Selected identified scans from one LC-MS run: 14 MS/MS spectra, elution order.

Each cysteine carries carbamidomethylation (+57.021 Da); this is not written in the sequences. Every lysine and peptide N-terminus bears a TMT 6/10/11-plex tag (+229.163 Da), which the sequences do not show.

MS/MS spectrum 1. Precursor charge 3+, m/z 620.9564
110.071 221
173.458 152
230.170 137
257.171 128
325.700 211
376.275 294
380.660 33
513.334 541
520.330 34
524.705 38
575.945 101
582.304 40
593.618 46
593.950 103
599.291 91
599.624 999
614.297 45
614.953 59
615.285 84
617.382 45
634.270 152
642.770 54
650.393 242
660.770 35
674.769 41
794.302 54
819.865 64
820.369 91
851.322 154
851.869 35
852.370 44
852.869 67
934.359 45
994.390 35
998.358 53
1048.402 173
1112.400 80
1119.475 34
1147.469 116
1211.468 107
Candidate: CEDCGM[Oxidation]NVHHK (0.99)
Formula: C69[13C]8H123N21[15N]2O24S3
Theoretical neutral mass: 1859.8483 Da
Error: -0.5 ppm
Intensity explained: 78%
Annotated peaks: 110.071 = imm H; 230.170 = whole tag; 257.171 = y2++; 325.700 = y3++; 376.275 = y1+; 513.334 = y2+; 582.304 = y8-CH4SO++; 599.624 = precursor-CH4SO+++; 614.297 = y8++; 614.953 = precursor-H2O+++; 615.285 = precursor-NH3+++; 634.270 = b3+; 650.393 = y3+; 674.769 = b9++; 794.302 = b4+; 851.322 = b5+; 934.359 = b6-CH4SO+; 998.358 = b6+; 1048.402 = b7-CH4SO+; 1112.400 = b7+; 1147.469 = b8-CH4SO+; 1211.468 = b8+

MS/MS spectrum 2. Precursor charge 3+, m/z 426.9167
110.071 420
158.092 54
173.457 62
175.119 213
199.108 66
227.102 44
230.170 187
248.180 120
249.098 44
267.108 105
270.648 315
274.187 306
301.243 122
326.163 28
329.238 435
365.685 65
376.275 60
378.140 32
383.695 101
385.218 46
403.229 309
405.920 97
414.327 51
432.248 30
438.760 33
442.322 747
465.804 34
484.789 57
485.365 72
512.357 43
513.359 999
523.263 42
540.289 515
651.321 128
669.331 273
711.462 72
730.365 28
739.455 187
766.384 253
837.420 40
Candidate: VLAPEHEVR (0.99)
Formula: C54[13C]4H96N15[15N]O16
Theoretical neutral mass: 1277.7295 Da
Error: -0.9 ppm
Intensity explained: 91%
Annotated peaks: 110.071 = imm H; 158.092 = y1-NH3+; 175.119 = y1+; 199.108 = internal PE-CO; 227.102 = internal PE; 230.170 = whole tag; 249.098 = internal EH-H2O; 267.108 = internal EH; 270.648 = y4++; 274.187 = y2+; 301.243 = a1+; 326.163 = y5-H2O++; 329.238 = b1+; 383.695 = y6++; 385.218 = y3-H2O+; 403.229 = y3+; 414.327 = a2+; 438.760 = b6++; 442.322 = b2+; 485.365 = a3+; 513.359 = b3+; 523.263 = y4-NH3+; 540.289 = y4+; 651.321 = y5-H2O+; 669.331 = y5+; 711.462 = a5+; 739.455 = b5+; 766.384 = y6+; 837.420 = y7+

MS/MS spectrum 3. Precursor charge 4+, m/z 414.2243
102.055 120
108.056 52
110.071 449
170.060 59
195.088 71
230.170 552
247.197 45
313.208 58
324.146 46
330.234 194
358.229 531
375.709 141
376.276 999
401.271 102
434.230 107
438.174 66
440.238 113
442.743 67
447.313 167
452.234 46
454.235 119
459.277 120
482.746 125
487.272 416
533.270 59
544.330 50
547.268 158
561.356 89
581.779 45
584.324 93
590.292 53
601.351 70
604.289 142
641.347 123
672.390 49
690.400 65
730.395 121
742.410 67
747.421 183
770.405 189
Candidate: QEPWHGENAK (0.99)
Formula: C68[13C]8H114N18[15N]2O21
Theoretical neutral mass: 1652.8676 Da
Error: +0.3 ppm
Intensity explained: 85%
Annotated peaks: 102.055 = imm E; 110.071 = imm H; 195.088 = internal HG; 230.170 = whole tag; 324.146 = internal WH; 330.234 = a1+; 358.229 = b1+; 376.276 = y1+; 434.230 = y6-NH3++; 438.174 = internal HGEN; 442.743 = y6++; 447.313 = y2+; 454.235 = b5++; 459.277 = a2+; 482.746 = b6++; 487.272 = b2+; 544.330 = y3-NH3+; 547.268 = b7++; 561.356 = y3+; 584.324 = b3+; 604.289 = b8++; 672.390 = y4-H2O+; 690.400 = y4+; 730.395 = y5-NH3+; 742.410 = a4+; 747.421 = y5+; 770.405 = b4+

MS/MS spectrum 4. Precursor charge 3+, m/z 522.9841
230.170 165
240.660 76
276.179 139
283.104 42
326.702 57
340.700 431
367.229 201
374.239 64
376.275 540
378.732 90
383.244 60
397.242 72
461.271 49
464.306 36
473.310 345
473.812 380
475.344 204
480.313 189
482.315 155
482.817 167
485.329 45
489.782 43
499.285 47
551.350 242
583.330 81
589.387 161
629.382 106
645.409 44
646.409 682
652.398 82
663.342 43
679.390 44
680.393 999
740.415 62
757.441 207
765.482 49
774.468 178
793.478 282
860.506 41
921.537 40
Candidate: HLAEIQGNVK (0.99)
Formula: C64[13C]8H121N17[15N]2O19
Theoretical neutral mass: 1565.9295 Da
Error: +0.6 ppm
Intensity explained: 74%
Annotated peaks: 230.170 = whole tag; 240.660 = b2++; 276.179 = b3++; 340.700 = b4++; 367.229 = b1+; 376.275 = y1+; 397.242 = b5++; 461.271 = b6++; 475.344 = y2+; 480.313 = b2+; 489.782 = b7++; 551.350 = b3+; 589.387 = y3+; 629.382 = y4-NH3+; 646.409 = y4+; 652.398 = a4+; 680.393 = b4+; 757.441 = y5-NH3+; 765.482 = a5+; 774.468 = y5+; 793.478 = b5+; 921.537 = b6+

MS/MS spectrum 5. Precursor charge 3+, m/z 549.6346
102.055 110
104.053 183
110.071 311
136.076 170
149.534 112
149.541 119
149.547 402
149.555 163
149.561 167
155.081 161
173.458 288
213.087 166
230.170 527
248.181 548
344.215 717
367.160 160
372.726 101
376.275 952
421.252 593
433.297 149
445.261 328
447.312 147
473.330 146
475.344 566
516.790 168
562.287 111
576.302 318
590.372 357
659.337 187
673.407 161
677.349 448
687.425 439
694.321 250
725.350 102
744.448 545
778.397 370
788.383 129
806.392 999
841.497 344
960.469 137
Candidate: SQMTEPGPDVK (0.99)
Formula: C65[13C]8H121N15[15N]2O23S
Theoretical neutral mass: 1645.8751 Da
Error: +4.2 ppm
Intensity explained: 72%
Annotated peaks: 102.055 = imm E; 104.053 = imm M; 155.081 = internal PG; 213.087 = internal PD; 230.170 = whole tag; 344.215 = y4++; 367.160 = internal PGPD; 372.726 = y5++; 376.275 = y1+; 421.252 = y6++; 445.261 = b2+; 475.344 = y2+; 576.302 = b3+; 590.372 = y3+; 659.337 = b4-H2O+; 677.349 = b4+; 687.425 = y4+; 744.448 = y5+; 778.397 = a5+; 788.383 = b5-H2O+; 806.392 = b5+; 841.497 = y6+; 960.469 = b7+

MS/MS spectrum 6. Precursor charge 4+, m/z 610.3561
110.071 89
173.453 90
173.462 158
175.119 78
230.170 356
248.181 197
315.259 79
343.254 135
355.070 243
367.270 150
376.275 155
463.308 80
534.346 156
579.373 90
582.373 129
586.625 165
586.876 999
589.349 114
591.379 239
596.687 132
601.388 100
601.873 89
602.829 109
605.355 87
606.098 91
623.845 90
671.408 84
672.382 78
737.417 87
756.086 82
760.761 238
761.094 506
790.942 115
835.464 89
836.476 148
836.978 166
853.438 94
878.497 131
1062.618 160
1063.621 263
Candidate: EKECLQACLDKK (0.90)
Formula: C94[13C]16H188N22[15N]4O30S2
Theoretical neutral mass: 2437.3844 Da
Error: +4.5 ppm
Intensity explained: 14%
Annotated peaks: 230.170 = whole tag; 367.270 = y2++; 376.275 = y1+; 606.098 = precursor-NH3++++; 623.845 = b6++; 853.438 = b10++

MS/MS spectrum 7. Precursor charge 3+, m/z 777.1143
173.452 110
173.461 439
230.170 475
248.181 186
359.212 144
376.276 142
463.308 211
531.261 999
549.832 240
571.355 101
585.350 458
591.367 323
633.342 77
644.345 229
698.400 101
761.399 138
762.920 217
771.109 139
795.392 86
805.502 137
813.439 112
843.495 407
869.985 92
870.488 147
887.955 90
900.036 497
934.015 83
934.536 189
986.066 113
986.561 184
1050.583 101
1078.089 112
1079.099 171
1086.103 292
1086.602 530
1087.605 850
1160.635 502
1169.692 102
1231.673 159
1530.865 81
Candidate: EGDIPKAPEETIQSK (0.99)
Formula: C94[13C]12H176N21[15N]3O33
Theoretical neutral mass: 2328.3145 Da
Error: +2.8 ppm
Intensity explained: 66%
Annotated peaks: 230.170 = whole tag; 359.212 = b1+; 376.276 = y1+; 463.308 = y2+; 531.261 = b3+; 549.832 = b6++; 585.350 = b7++; 591.367 = y3+; 644.345 = b4+; 698.400 = b9++; 762.920 = b10++; 771.109 = precursor-H2O+++; 805.502 = y5+; 813.439 = b11++; 843.495 = y11++; 869.985 = b12++; 870.488 = b12++ M+1; 900.036 = y12++; 934.015 = b13++; 934.536 = y6+; 986.066 = y14++; 986.561 = y14++ M+1; 1160.635 = y8+; 1169.692 = b7+; 1231.673 = y9+

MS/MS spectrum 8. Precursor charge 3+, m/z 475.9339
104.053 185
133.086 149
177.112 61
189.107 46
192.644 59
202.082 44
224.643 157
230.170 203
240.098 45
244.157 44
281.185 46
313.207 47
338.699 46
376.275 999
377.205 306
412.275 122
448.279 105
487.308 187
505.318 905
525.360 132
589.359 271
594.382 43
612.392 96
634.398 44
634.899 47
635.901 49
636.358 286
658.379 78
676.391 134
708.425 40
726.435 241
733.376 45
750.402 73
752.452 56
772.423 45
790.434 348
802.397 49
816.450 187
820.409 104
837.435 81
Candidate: M[Oxidation]VLSNMEK (0.99)
Formula: C55[13C]8H110N12[15N]2O18S2
Theoretical neutral mass: 1424.7773 Da
Error: +1.8 ppm
Intensity explained: 81%
Annotated peaks: 104.053 = imm M; 202.082 = internal SN; 230.170 = whole tag; 244.157 = y2-H2O++; 376.275 = y1+; 377.205 = b1+; 412.275 = b2-CH4SO+; 448.279 = a2+; 487.308 = y2-H2O+; 505.318 = y2+; 525.360 = b3-CH4SO+; 589.359 = b3+; 612.392 = b4-CH4SO+; 636.358 = y3+; 658.379 = b4-H2O+; 676.391 = b4+; 726.435 = b5-CH4SO+; 733.376 = y4-NH3+; 750.402 = y4+; 772.423 = b5-H2O+; 790.434 = b5+; 820.409 = y5-NH3+; 837.435 = y5+

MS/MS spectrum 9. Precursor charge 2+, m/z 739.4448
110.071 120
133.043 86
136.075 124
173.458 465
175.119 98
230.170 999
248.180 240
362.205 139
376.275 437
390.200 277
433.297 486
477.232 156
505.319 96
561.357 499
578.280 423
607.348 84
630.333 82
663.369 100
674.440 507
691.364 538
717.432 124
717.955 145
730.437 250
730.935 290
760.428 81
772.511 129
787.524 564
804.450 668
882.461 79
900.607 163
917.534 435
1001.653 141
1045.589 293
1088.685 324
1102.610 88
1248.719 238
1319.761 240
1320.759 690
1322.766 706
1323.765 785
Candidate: CSTILLQGK (0.99)
Formula: C59[13C]8H118N14[15N]2O18S
Theoretical neutral mass: 1476.8740 Da
Error: +0.7 ppm
Intensity explained: 63%
Annotated peaks: 133.043 = imm C(cam); 230.170 = whole tag; 362.205 = a1+; 376.275 = y1+; 390.200 = b1+; 433.297 = y2+; 477.232 = b2+; 561.357 = y3+; 578.280 = b3+; 663.369 = a4+; 674.440 = y4+; 691.364 = b4+; 730.437 = precursor-H2O++; 730.935 = precursor-NH3++; 787.524 = y5+; 804.450 = b5+; 900.607 = y6+; 917.534 = b6+; 1001.653 = y7+; 1045.589 = b7+; 1088.685 = y8+; 1102.610 = b8+

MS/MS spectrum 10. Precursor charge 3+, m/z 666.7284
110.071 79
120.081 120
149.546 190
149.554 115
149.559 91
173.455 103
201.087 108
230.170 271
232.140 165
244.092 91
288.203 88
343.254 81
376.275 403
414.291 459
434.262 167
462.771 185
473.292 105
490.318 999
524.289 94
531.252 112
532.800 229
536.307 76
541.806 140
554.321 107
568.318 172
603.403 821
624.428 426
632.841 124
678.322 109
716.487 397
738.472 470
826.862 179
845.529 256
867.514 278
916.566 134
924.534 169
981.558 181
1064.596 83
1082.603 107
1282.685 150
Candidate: LAPLNEGGTAELLNK (0.99)
Formula: C83[13C]8H154N20[15N]2O27
Theoretical neutral mass: 1997.1563 Da
Error: +3.5 ppm
Intensity explained: 69%
Annotated peaks: 201.087 = internal AE; 230.170 = whole tag; 244.092 = internal NE; 343.254 = b1+; 376.275 = y1+; 414.291 = b2+; 473.292 = y2-NH3+; 490.318 = y2+; 603.403 = y3+; 624.428 = b4+; 716.487 = y4+; 738.472 = b5+; 845.529 = y5+; 867.514 = b6+; 916.566 = y6+; 924.534 = b7+; 981.558 = b8+; 1064.596 = b9-H2O+; 1082.603 = b9+; 1282.685 = b11+

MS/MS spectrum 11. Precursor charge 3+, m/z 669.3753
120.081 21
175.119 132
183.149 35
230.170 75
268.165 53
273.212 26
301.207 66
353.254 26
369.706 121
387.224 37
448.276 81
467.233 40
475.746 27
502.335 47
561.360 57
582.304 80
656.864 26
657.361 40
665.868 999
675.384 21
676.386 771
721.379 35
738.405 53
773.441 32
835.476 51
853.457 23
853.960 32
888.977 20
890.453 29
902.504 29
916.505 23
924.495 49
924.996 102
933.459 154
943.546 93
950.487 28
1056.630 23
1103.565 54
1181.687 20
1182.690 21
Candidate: AFIDPLGLPDRPFYR (0.99)
Formula: C93[13C]4H145N22[15N]O23
Theoretical neutral mass: 2005.0988 Da
Error: +2.6 ppm
Intensity explained: 87%
Annotated peaks: 120.081 = imm F; 175.119 = y1+; 230.170 = whole tag; 268.165 = internal PLG; 273.212 = a1+; 301.207 = b1+; 369.706 = y5++; 448.276 = b2+; 467.233 = y7-NH3++; 475.746 = y7++; 561.360 = b3+; 582.304 = y4+; 656.864 = y11-H2O++; 657.361 = y11-NH3++; 665.868 = y11++; 676.386 = b4+; 721.379 = y5-NH3+; 738.405 = y5+; 773.441 = b5+; 853.457 = y14++; 853.960 = y14++ M+1; 916.505 = b14++; 933.459 = y7-NH3+; 943.546 = b7+; 950.487 = y7+; 1056.630 = b8+; 1103.565 = y9-NH3+

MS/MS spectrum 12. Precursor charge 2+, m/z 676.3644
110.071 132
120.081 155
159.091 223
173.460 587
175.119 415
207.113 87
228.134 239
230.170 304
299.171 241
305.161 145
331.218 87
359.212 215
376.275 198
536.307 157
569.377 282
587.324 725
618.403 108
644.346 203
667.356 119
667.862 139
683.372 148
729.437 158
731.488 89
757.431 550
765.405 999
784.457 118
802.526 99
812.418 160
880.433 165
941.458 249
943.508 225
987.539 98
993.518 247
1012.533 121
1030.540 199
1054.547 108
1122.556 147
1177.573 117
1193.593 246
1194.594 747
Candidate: ELDGLWSFR (0.99)
Formula: C60[13C]4H95N14[15N]O17
Theoretical neutral mass: 1350.7135 Da
Error: +0.6 ppm
Intensity explained: 55%
Annotated peaks: 120.081 = imm F; 159.091 = imm W; 175.119 = y1+; 230.170 = whole tag; 305.161 = y2-NH3+; 331.218 = a1+; 359.212 = b1+; 587.324 = b3+; 644.346 = b4+; 667.356 = precursor-H2O++; 667.862 = precursor-H2O++ M+1; 729.437 = a5+; 757.431 = b5+; 765.405 = y6+; 880.433 = y7+; 943.508 = b6+; 993.518 = y8+; 1012.533 = b7-H2O+; 1030.540 = b7+
Another precursor seems to contribute: IESWLETHALLEK (3+), giving 376.275 = y1+; 618.403 = y3+; 731.488 = y4+; 802.526 = y5+; 987.539 = b6+

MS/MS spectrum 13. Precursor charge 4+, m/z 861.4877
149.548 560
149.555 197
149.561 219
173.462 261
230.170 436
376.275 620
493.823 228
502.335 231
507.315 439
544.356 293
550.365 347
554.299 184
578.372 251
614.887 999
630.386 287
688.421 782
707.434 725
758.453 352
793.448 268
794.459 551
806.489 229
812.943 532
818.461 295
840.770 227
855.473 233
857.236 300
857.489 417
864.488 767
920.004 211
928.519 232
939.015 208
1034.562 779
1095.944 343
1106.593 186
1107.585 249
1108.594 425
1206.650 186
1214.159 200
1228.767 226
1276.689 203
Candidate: IKSQALEFPDQPDIAEDLKDLITR (0.90)
Formula: C146[13C]12H259N34[15N]3O47
Theoretical neutral mass: 3441.9328 Da
Error: -3.2 ppm
Intensity explained: 49%
Annotated peaks: 230.170 = whole tag; 493.823 = b5++; 502.335 = y4+; 544.356 = y7++; 550.365 = b6++; 614.887 = b7++; 688.421 = b8++; 758.453 = y11++; 794.459 = b10++; 857.236 = precursor-NH3++++; 857.489 = precursor-NH3++++ M+1; 864.488 = y13++; 920.004 = y14-NH3++; 928.519 = y14++; 1034.562 = y16++; 1228.767 = b7+

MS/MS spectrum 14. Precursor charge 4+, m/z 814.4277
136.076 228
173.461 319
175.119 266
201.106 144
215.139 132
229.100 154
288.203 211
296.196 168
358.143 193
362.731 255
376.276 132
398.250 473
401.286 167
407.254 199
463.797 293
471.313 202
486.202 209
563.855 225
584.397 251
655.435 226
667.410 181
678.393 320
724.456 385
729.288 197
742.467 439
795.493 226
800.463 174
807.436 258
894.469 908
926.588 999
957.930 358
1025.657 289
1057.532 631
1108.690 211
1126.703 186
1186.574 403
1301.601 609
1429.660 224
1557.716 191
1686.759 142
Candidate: LQLASAIVTLTPMEQQDEYSENYILR (0.99)
Formula: C141[13C]4H233N34[15N]O47S
Theoretical neutral mass: 3253.6743 Da
Error: +2.3 ppm
Intensity explained: 79%
Annotated peaks: 136.076 = imm Y; 175.119 = y1+; 201.106 = internal PM-CO; 215.139 = internal TL; 229.100 = internal PM; 288.203 = y2+; 358.143 = internal PME; 401.286 = y3+; 471.313 = b2+; 486.202 = internal PMEQ; 584.397 = b3+; 655.435 = b4+; 678.393 = y5+; 724.456 = b5-H2O+; 729.288 = internal PMEQQD; 742.467 = b5+; 795.493 = b6-H2O+; 807.436 = y6+; 894.469 = y7+; 926.588 = b7+; 957.930 = y15++; 1025.657 = b8+; 1057.532 = y8+; 1108.690 = b9-H2O+; 1126.703 = b9+; 1186.574 = y9+; 1301.601 = y10+; 1429.660 = y11+; 1557.716 = y12+; 1686.759 = y13+

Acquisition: The sample is from Homo sapiens. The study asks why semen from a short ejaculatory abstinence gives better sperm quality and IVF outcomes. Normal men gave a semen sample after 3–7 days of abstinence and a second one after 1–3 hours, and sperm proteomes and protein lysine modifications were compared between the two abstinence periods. Conditions of this sample: material: sperm from semen; clinical group: normal. Proteolysis was carried out with trypsin. Instrument and fragmentation method: Orbitrap Fusion, HCD.